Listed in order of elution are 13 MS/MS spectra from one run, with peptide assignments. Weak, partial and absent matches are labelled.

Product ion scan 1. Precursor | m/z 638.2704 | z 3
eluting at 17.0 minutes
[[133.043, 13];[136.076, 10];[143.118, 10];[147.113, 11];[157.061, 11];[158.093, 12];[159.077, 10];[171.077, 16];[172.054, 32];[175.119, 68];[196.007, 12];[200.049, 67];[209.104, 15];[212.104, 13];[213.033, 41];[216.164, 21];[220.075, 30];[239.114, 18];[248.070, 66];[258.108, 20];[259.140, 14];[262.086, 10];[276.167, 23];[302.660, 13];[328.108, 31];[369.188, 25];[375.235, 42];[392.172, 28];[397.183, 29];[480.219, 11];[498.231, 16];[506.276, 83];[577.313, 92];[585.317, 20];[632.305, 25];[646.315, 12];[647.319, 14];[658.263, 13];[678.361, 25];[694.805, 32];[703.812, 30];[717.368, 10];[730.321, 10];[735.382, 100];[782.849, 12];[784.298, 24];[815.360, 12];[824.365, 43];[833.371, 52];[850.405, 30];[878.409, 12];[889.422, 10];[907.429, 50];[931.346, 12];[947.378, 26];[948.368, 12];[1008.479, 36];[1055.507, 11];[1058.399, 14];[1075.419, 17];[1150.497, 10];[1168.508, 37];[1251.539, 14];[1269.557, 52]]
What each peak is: 175.119 is y1, 276.167 is y2, 375.235 is y3, 506.276 is y4, 577.313 is y5, 678.361 is y6, 735.382 is y7, 850.405 is y8, 907.429 is y9, 1008.479 is y10, 1168.508 is y11, 1269.557 is y12, 703.812 is y13(2+), 782.849 is y15(2+), 833.371 is y16(2+), 248.070 is b2, 158.093 is y1-NH3, 259.140 is y2-NH3, 717.368 is y7-H2O, 889.422 is y9-H2O, 1150.497 is y11-H2O, 1251.539 is y12-H2O, 694.805 is y13-H2O(2+), 730.321 is y14-H2O(2+), 824.365 is y16-H2O(2+), 220.075 is a2, 159.077 is int SA, 209.104 is int AH, 239.114 is int HT, 262.086 is int C[Carbamidomethyl]T, 397.183 is int TSAH, 133.043 is Imm-C(cam)
Likeliest peptide: SC[Carbamidomethyl]TSAHTC[Carbamidomethyl]TGDGTAMVTR
Probability: 0.99
Other possibilities: -
PTMs: carbamidomethylation on C2 and carbamidomethylation on C8 | Calculated mass: 1911.7873 Da

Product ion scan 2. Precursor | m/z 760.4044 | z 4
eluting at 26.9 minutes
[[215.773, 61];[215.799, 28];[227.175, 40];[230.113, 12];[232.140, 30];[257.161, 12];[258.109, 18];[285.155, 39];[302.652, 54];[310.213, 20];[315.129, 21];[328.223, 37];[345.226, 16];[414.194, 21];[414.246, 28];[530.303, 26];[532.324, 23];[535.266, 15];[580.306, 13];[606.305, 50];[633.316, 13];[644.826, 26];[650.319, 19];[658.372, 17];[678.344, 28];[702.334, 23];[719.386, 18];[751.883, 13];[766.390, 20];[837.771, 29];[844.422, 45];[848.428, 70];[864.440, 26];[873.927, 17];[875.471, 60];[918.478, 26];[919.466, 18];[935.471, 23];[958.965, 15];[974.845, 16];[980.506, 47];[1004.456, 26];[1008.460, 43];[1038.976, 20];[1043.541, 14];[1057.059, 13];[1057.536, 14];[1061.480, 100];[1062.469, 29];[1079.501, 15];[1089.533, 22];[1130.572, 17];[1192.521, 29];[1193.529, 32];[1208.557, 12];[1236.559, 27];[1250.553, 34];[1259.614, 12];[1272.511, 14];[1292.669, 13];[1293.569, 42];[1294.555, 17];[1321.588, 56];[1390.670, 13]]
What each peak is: 580.306 is y10(2+), 644.826 is y11(2+), 702.334 is y12(2+), 766.390 is y13(2+), 873.927 is y15(2+), 1057.059 is y19(2+), 837.771 is y22(3+), 918.478 is y24(3+), 285.155 is b3, 414.194 is b4, 875.471 is b16(2+), 257.161 is a3
Likeliest peptide: VGQEIEIRPGLVSQKDESGQVSC[Carbamidomethyl]RPIR selected as M+1
Probability: 0.90
Other possibilities: -
PTMs: carbamidomethylation on C23 | Calculated mass: 3036.5775 Da

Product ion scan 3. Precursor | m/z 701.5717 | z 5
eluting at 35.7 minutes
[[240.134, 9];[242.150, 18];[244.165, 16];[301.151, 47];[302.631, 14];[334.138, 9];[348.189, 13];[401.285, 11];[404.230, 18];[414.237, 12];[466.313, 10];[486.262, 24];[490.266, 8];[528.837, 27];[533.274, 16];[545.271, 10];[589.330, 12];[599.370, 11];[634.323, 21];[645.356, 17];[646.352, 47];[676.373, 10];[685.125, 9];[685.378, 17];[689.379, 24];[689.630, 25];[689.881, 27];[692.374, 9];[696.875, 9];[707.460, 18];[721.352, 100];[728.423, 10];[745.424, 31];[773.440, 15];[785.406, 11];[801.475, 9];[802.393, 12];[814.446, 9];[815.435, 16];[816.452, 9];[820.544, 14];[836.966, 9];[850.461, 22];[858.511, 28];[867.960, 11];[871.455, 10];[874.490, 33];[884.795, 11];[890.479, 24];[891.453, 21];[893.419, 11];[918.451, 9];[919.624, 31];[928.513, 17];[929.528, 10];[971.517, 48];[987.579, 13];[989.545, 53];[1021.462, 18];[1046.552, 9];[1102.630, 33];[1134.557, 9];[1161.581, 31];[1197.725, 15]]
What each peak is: 404.230 is y3, 533.274 is y4, 634.323 is y5, 721.352 is y6, 891.453 is y8, 466.313 is b4, 707.460 is b6, 820.544 is b7, 919.624 is b8, 528.837 is b9(2+), 728.423 is b13(2+), 850.461 is b15(2+), 685.378 is b18(3+), 871.455 is b23(3+), 890.479 is b24(3+)
Likeliest peptide: RPLVLQLVHVNEGEDVVRKEEGDGISTEWAK selected as M+1
Probability: 0.90
Other possibilities: -
PTMs: none | Calculated mass: 3501.8216 Da

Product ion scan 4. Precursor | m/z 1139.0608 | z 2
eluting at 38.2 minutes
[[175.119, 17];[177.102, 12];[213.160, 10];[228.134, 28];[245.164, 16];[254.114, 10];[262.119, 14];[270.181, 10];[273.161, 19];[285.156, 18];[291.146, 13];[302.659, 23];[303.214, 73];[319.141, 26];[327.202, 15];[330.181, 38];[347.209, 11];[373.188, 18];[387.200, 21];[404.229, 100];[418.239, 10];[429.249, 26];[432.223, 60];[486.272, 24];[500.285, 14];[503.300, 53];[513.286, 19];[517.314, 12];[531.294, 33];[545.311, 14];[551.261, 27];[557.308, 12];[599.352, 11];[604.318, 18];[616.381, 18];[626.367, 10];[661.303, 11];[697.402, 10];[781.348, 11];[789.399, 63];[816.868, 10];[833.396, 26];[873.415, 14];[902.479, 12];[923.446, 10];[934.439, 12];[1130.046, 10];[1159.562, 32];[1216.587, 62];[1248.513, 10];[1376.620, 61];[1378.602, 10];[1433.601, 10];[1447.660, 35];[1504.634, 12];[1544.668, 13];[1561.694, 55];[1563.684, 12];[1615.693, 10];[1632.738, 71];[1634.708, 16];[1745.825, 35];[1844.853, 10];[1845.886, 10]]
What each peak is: 303.214 is y2, 418.239 is y3, 604.318 is y4, 789.399 is y6, 902.479 is y7, 1159.562 is y9, 1216.587 is y10, 1376.620 is y11, 1447.660 is y12, 1561.694 is y13, 781.348 is y13(2+), 1632.738 is y14, 816.868 is y14(2+), 1745.825 is y15, 873.415 is y15(2+), 262.119 is b3, 319.141 is b4, 432.223 is b5, 531.294 is b6, 1544.668 is y13-NH3, 1615.693 is y14-NH3, 513.286 is b6-H2O, 626.367 is b7-H2O, 697.402 is b8-H2O, 177.102 is a2, 291.146 is a4, 404.229 is a5, 503.300 is a6, 1130.046 is parent-NH3(2+), 213.160 is int LV, 228.134 is int GGL, 270.181 is int GLV, 327.202 is int GGLV
Likeliest peptide: GFGGLVLANAC[Carbamidomethyl]GPC[Carbamidomethyl]IGQWDRK selected as M+1
Probability: 0.99
Other possibilities: -
PTMs: carbamidomethylation on C11 and carbamidomethylation on C14 | Calculated mass: 2275.0990 Da

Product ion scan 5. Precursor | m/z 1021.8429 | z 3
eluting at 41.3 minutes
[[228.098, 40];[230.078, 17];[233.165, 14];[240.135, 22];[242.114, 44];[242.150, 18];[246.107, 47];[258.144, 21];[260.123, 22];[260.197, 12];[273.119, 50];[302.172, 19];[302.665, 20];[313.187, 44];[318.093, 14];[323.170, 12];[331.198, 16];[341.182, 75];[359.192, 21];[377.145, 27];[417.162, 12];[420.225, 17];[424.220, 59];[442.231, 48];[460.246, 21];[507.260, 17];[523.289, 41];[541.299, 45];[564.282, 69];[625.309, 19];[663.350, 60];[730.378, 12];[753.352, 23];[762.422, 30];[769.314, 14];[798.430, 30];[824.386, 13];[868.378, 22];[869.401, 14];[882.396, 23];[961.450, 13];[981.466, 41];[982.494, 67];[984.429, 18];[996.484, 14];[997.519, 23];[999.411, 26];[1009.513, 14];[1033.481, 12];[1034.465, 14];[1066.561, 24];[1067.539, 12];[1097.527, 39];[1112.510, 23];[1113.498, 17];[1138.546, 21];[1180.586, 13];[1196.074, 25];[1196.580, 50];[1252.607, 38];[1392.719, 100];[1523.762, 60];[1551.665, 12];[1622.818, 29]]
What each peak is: 260.197 is y2, 420.225 is y3, 507.260 is y4, 564.282 is y5, 663.350 is y6, 762.422 is y7, 982.494 is y9, 1097.527 is y10, 1196.580 is y11, 1392.719 is y13, 1523.762 is y14, 1622.818 is y15, 1138.546 is y22(2+), 1196.074 is y23(2+), 1252.607 is y24(2+), 302.172 is b3, 359.192 is b4, 460.246 is b5, 323.170 is y6-H2O(2+), 341.182 is b4-H2O, 442.231 is b5-H2O, 541.299 is b6-H2O, 331.198 is a4, 230.078 is int GDG, 240.135 is int GTV-H2O, 242.114 is int TGT-H2O, 258.144 is int GTV, 260.123 is int TGT
Likeliest peptide: SLTGTVIDSGDGVTHVMPVVDGYVVGSC[Carbamidomethyl]IK selected as M+1
Probability: 0.99
Other possibilities: -
PTMs: carbamidomethylation on C28 | Calculated mass: 3061.5100 Da

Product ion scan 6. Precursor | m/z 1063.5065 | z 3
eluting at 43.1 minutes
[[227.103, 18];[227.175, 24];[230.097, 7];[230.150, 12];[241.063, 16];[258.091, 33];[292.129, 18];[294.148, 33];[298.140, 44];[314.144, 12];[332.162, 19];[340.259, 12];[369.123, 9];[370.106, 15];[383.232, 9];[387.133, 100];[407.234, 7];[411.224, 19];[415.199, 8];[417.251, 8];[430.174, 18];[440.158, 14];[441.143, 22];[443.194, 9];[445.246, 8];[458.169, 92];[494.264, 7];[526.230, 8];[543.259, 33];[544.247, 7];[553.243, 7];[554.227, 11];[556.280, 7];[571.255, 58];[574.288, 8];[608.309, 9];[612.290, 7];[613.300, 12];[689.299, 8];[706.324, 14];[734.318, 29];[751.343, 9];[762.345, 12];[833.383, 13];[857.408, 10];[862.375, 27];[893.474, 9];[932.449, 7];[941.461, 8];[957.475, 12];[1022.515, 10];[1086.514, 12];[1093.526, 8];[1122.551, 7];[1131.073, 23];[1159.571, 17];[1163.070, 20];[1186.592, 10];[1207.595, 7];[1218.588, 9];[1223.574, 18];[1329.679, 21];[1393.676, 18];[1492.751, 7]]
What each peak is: 294.148 is y2, 407.234 is y3, 494.264 is y4, 608.309 is y5, 957.475 is y8, 1086.514 is y9, 1223.574 is y10, 612.290 is y10(2+), 1393.676 is y12, 1492.751 is y13, 1163.070 is y21(2+), 258.091 is b2, 387.133 is b3, 458.169 is b4, 571.255 is b5, 734.318 is b6, 862.375 is b7, 230.150 is y2-CH4SO, 893.474 is y8-CH4SO, 1022.515 is y9-CH4SO, 1159.571 is y10-CH4SO, 1329.679 is y12-CH4SO, 1131.073 is y21-CH4SO(2+), 1218.588 is y22-NH3(2+), 369.123 is b3-H2O, 440.158 is b4-H2O, 553.243 is b5-H2O, 230.097 is a2, 430.174 is a4, 543.259 is a5, 706.324 is a6, 227.103 is int PE, 292.129 is int YQ, 298.140 is int PEA, 332.162 is int PSF, 411.224 is int PEAL, 445.246 is int PSFL, 574.288 is int PEALY
Likeliest peptide: C[Carbamidomethyl]PEALYQPSFLGMEAVGIHETTFNSIM[Oxidation]K selected as M+2
Probability: 0.99
Other possibilities: -
PTMs: carbamidomethylation on C1 and oxidation on M27 | Calculated mass: 3185.4872 Da

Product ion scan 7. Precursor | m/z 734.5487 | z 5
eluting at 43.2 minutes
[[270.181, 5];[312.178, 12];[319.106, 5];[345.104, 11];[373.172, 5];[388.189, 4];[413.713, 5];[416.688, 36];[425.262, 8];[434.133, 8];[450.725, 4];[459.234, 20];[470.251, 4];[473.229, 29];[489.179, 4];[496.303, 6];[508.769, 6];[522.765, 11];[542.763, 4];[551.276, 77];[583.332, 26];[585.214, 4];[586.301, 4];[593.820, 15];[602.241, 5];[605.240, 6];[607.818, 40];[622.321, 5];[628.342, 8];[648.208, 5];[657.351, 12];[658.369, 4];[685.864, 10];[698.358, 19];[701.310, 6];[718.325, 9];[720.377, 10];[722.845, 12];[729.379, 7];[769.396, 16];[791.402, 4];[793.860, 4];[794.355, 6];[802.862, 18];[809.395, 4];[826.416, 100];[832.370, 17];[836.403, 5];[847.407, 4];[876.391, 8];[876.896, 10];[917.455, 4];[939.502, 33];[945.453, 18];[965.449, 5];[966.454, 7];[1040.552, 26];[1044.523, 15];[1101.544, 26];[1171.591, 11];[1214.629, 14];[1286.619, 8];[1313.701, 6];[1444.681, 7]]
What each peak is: 312.178 is y2, 425.262 is y3, 496.303 is y4, 583.332 is y5, 698.358 is y6, 769.396 is y7, 826.416 is y8, 413.713 is y8(2+), 939.502 is y9, 470.251 is y9(2+), 1040.552 is y10, 1171.591 is y11, 586.301 is y11(2+), 1286.619 is y12, 1444.681 is y14, 722.845 is y14(2+), 802.862 is y15(2+), 876.391 is y16(2+), 605.240 is b5, 718.325 is b6, 832.370 is b7, 416.688 is b7(2+), 945.453 is b8, 473.229 is b8(2+), 1044.523 is b9, 522.765 is b9(2+), 1101.544 is b10, 551.276 is b10(2+), 1214.629 is b11, 607.818 is b11(2+), 1313.701 is b12, 657.351 is b12(2+), 685.864 is b13(2+), 729.379 is b14(2+), 966.454 is b27(3+), 809.395 is y8-NH3, 793.860 is y15-H2O(2+), 794.355 is y15-NH3(2+), 542.763 is b10-NH3(2+), 720.377 is b14-H2O(2+), 917.455 is a8, 270.181 is int IVG, 319.106 is int C[Carbamidomethyl]GT, 345.104 is int DND, 373.172 is int GSID, 434.133 is int C[Carbamidomethyl]GTD, 876.896 is y16(2+) M+1
Likeliest peptide: SNHEHLNIVGIVGSIDNDFC[Carbamidomethyl]GTDMTIGADSALHR selected as M+3
Probability: 0.95
Other possibilities: -
PTMs: carbamidomethylation on C20 | Calculated mass: 3664.6998 Da

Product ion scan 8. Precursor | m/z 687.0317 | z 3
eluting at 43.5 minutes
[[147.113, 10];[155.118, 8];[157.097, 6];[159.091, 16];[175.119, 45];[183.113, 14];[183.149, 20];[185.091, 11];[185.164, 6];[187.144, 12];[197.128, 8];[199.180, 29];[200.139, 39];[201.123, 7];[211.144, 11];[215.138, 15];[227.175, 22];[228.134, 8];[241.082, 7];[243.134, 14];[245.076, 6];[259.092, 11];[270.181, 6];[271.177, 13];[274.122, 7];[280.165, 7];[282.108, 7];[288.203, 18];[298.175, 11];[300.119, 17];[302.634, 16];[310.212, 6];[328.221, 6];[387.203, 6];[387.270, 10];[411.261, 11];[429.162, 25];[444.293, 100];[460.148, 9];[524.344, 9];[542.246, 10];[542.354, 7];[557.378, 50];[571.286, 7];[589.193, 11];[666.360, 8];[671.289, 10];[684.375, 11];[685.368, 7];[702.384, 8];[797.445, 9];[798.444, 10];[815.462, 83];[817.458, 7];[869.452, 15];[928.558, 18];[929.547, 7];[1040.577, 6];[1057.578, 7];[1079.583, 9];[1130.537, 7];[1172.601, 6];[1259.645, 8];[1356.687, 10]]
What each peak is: 175.119 is y1, 288.203 is y2, 387.270 is y3, 444.293 is y4, 557.378 is y5, 815.462 is y7, 1057.578 is y9, 1172.601 is y10, 1259.645 is y11, 1356.687 is y12, 227.175 is b2, 328.221 is b3, 542.354 is b5, 702.384 is b6, 1130.537 is b10, 271.177 is y2-NH3, 797.445 is y7-H2O, 798.444 is y7-NH3, 310.212 is b3-H2O, 411.261 is b4-H2O, 524.344 is b5-H2O, 684.375 is b6-H2O, 199.180 is a2, 157.097 is int GV, 185.091 is int PS, 187.144 is int LT-CO, 197.128 is int LT-H2O, 215.138 is int LT, 241.082 is int EE-H2O, 243.134 is int EI, 245.076 is int DE, 259.092 is int EE, 270.181 is int LGV, 274.122 is int LC[Carbamidomethyl], 282.108 is int PSD-H2O, 300.119 is int PSD, 429.162 is int PSDE, 460.148 is int C[Carbamidomethyl]PSD, 542.246 is int PSDEI, 671.289 is int PSDEIE
Likeliest peptide: LLTTLC[Carbamidomethyl]PSDEIEELGVIR selected as M+1
Probability: 0.99
Other possibilities: -
PTMs: carbamidomethylation on C6 | Calculated mass: 2057.0715 Da

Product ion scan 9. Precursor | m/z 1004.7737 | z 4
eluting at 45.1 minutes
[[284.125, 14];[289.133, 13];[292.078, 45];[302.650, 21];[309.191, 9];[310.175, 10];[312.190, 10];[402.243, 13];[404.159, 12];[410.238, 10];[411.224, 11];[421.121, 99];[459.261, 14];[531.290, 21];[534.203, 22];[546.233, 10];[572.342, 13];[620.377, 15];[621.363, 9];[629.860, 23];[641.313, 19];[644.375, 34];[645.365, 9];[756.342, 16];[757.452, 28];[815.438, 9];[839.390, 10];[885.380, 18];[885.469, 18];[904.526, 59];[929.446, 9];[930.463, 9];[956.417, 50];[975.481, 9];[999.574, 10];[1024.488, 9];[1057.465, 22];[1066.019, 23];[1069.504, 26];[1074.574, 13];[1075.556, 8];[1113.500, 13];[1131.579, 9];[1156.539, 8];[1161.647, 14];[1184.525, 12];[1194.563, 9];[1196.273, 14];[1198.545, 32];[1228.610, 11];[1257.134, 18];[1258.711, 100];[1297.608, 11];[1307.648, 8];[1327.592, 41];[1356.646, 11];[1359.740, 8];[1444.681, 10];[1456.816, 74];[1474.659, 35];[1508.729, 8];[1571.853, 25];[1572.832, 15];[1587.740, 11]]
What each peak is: 402.243 is y3, 531.290 is y4, 644.375 is y5, 757.452 is y6, 904.526 is y7, 1161.647 is y10, 1258.711 is y11, 629.860 is y11(2+), 1359.740 is y12, 1456.816 is y13, 1571.853 is y14, 1228.610 is y22(2+), 1257.134 is y23(2+), 1196.273 is y32(3+), 999.574 is b9, 410.238 is b4-H2O, 411.224 is b4-NH3, 620.377 is b6-H2O, 621.363 is b6-NH3, 284.125 is int GPE, 312.190 is int PIT, 404.159 is int KDC[Carbamidomethyl], 459.261 is int PITF, 572.342 is int PITFL
Likeliest peptide: ELGKPITFLKDC[Carbamidomethyl]VGPEVEAAC[Carbamidomethyl]KDPTPGTVFLLENLR selected as M+2
Probability: 0.90
Other possibilities: -
PTMs: carbamidomethylation on C12 and carbamidomethylation on C21 | Calculated mass: 4013.0642 Da

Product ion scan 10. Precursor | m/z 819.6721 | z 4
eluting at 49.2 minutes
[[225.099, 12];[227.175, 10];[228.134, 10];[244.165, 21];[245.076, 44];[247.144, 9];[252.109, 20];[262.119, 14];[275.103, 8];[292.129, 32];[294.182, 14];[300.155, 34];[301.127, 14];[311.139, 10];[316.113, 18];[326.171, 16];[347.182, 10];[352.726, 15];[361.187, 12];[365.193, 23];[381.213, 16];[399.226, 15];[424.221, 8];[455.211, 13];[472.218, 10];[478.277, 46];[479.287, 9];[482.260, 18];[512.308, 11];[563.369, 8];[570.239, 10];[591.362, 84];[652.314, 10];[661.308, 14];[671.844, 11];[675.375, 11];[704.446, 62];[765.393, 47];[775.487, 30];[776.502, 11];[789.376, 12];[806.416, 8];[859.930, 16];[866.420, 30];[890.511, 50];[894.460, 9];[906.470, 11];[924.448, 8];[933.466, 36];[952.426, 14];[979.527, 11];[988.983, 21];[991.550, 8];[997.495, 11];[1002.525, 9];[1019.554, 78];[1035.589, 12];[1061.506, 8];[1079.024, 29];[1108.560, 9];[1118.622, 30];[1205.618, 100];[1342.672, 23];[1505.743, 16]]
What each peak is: 294.182 is y2, 381.213 is y3, 482.260 is y4, 765.393 is y6, 979.527 is y8, 1108.560 is y9, 1205.618 is y10, 1342.672 is y11, 671.844 is y11(2+), 1505.743 is y12, 859.930 is y14(2+), 933.466 is y15(2+), 997.495 is y16(2+), 1079.024 is y17(2+), 252.109 is b2, 365.193 is b3, 478.277 is b4, 591.362 is b5, 704.446 is b6, 352.726 is b6(2+), 775.487 is b7, 890.511 is b8, 1019.554 is b9, 1118.622 is b10, 988.983 is y16-NH3(2+), 347.182 is b3-H2O, 1002.525 is b9-NH3, 563.369 is a5, 227.175 is int LI, 228.134 is int NL, 245.076 is int DE, 262.119 is int FN, 292.129 is int YQ, 300.155 is int LAD, 301.127 is int YH, 316.113 is int ADE, 361.187 is int FNV, 472.218 is int PWTS
Likeliest peptide: HNLILLADEVYQFNVYHPEITPWTSFK selected as M+1
Probability: 0.99
Other possibilities: -
PTMs: none | Calculated mass: 3273.6499 Da

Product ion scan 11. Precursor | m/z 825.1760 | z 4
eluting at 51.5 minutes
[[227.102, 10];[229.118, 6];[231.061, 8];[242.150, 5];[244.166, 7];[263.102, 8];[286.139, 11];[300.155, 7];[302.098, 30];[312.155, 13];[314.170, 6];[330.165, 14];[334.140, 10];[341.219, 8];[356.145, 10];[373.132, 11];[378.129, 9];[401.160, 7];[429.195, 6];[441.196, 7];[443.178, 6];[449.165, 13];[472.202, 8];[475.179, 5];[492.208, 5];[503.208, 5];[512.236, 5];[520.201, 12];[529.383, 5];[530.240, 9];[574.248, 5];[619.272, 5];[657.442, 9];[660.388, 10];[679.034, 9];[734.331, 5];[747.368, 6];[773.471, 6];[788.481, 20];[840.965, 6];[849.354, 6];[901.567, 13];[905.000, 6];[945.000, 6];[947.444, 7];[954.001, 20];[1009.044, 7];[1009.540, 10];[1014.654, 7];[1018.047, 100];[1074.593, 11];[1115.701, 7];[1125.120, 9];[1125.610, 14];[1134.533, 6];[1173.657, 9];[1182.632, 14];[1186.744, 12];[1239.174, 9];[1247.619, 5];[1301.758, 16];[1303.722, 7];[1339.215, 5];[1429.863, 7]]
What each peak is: nothing assigned
Likeliest peptide: not identified

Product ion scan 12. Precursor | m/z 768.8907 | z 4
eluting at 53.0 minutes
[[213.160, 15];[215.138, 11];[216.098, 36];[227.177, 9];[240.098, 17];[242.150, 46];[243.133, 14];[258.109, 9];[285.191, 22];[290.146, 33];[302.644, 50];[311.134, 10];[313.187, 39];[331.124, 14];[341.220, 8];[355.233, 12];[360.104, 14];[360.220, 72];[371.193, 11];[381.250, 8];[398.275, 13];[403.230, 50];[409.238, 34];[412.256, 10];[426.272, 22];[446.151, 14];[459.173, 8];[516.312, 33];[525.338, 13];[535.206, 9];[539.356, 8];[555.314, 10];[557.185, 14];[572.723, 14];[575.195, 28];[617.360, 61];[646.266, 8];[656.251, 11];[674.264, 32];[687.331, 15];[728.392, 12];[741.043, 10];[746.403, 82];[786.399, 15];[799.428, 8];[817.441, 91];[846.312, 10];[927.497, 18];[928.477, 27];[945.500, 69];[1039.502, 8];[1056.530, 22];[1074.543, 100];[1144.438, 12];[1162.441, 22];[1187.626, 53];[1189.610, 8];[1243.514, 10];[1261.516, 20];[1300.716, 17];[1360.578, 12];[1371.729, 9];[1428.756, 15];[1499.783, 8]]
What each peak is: 290.146 is y2, 403.230 is y3, 516.312 is y4, 617.360 is y5, 746.403 is y6, 817.441 is y7, 945.500 is y8, 1074.543 is y9, 1187.626 is y10, 1300.716 is y11, 1428.756 is y13, 216.098 is b2, 331.124 is b3, 446.151 is b4, 575.195 is b5, 674.264 is b6, 846.312 is b8, 1162.441 is b12, 1261.516 is b13, 1360.578 is b14, 728.392 is y6-H2O, 799.428 is y7-H2O, 927.497 is y8-H2O, 928.477 is y8-NH3, 1056.530 is y9-H2O, 557.185 is b5-H2O, 656.251 is b6-H2O, 1144.438 is b12-H2O, 1243.514 is b13-H2O, 646.266 is a6, 213.160 is int VL, 215.138 is int TL, 227.177 is int LL, 240.098 is int EQ-H2O, 242.150 is int LAG, 243.133 is int LE, 258.109 is int EQ, 313.187 is int LAGA, 341.220 is int VLAG, 355.233 is int GVVV, 360.104 is int DDE, 371.193 is int LEQ, 459.173 is int DDEV
Likeliest peptide: SQDDEVGDGTTGVVVLAGALLEQAETLLDR selected as M+1
Probability: 0.99
Other possibilities: -
PTMs: none | Calculated mass: 3070.5306 Da

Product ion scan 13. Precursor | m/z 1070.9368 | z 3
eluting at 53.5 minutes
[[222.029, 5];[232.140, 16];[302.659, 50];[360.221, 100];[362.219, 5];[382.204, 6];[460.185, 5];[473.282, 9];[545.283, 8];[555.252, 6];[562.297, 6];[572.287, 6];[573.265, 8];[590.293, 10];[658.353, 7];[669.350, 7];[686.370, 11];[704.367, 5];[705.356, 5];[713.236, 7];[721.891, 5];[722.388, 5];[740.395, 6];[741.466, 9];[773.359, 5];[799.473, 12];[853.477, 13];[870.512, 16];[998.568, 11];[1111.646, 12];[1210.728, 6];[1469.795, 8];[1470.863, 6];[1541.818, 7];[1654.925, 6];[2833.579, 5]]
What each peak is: 232.140 is y2, 473.282 is y4, 799.473 is y7, 870.512 is y8, 998.568 is y9, 1111.646 is y10, 1210.728 is y11, 590.293 is b6, 853.477 is y8-NH3, 460.185 is b5-NH3, 572.287 is b6-H2O, 573.265 is b6-NH3, 562.297 is a6
Likeliest peptide: SFAGNIIPAIATTNAIIAGAMVLQALNVLQGR selected as M+2
Probability: 0.90
Other possibilities: -
PTMs: none | Calculated mass: 3207.7802 Da

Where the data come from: Biological source: Echinococcus multilocularis. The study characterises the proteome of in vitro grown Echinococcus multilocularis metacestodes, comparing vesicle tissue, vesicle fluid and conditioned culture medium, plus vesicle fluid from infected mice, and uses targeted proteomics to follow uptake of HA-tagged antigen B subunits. Sample conditions: material: metacestode vesicle tissue; method: nanoLC C18, Q Exactive, data-dependent label-free. The digest was prepared with trypsin. Fragmentation method: HCD.